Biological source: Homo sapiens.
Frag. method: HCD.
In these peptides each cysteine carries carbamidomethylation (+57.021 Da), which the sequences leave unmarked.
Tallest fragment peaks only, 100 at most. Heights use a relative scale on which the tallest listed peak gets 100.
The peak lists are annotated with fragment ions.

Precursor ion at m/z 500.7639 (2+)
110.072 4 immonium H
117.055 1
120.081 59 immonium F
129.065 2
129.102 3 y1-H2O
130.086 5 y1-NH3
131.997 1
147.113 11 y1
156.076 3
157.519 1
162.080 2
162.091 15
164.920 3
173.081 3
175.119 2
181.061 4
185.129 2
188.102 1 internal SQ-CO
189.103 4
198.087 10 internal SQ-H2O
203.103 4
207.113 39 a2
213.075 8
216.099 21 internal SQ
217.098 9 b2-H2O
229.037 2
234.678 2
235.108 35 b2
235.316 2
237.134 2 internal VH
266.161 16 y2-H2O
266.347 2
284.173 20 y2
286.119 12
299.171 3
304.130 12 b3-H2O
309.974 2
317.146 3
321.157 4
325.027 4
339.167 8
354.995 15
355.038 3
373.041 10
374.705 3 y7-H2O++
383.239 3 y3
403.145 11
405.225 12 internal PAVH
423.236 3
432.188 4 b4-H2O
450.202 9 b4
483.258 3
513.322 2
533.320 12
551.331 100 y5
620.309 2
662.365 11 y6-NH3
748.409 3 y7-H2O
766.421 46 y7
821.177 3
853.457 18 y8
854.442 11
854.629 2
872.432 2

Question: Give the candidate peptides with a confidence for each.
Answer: FSSQPAVHK
Chance of being right: 0.99